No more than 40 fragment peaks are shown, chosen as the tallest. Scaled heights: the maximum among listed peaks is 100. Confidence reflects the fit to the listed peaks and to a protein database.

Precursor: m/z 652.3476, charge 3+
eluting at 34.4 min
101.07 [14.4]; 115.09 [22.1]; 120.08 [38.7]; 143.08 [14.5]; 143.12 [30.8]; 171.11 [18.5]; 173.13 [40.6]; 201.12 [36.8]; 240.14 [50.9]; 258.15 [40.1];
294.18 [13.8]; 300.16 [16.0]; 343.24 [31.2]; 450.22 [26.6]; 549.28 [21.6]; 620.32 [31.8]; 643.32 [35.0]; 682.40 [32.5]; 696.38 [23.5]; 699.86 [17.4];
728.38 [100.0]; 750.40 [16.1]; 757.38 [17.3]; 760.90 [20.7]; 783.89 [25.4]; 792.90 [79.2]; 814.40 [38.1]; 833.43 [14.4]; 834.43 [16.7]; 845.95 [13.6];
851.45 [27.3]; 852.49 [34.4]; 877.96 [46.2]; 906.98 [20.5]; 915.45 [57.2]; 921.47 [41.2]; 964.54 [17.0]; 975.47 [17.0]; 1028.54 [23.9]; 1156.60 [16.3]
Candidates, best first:
#1 LSGLEGLEQLTGHAVGM[Oxidation]AR [0.90]
Calculated monoisotopic mass: 1953.9942 Da
Bond coverage: 15 of 18
Species: Nitratidesulfovibrio vulgaris
Neutral mass: 1954.021 Da
Order not shown by the fragments: G16-R19
Marked peaks: 450.22 y4 | 549.28 y5 | 620.32 y6 | 757.38 y7 | 814.40 y8 | 915.45 y9 | 1028.54 y10 | 1156.60 y11 | 643.32 y12 2+ | 699.86 y13 2+ | 728.38 y14 2+ | 792.90 y15 2+ | 877.96 y17 2+ | 921.47 y18 2+ | 201.12 b2 | 258.15 b3 | 750.40 y8-CH4SO | 851.45 y9-CH4SO | 964.54 y10-CH4SO | 696.38 y14-CH4SO 2+ | 760.90 y15-CH4SO 2+ | 783.89 y15-H2O 2+ | 845.95 y17-CH4SO 2+ | 240.14 b3-H2O | 173.13 a2 | 143.12 int. GL-CO | 171.11 int. GL | 300.16 int. GLE | 101.07 imm(Q)

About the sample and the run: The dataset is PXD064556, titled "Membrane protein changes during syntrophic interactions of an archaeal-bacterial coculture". The study's record names Nitratidesulfovibrio vulgaris str. Hildenborough and Methanococcus maripaludis S2. Experimental condition: material: whole cells; medium: CCMA medium, anaerobic, 37 °C; time: stationary phase. The proteins had been digested by trypsin. MS2 spectra: HCD, acquired on Orbitrap Exploris 480.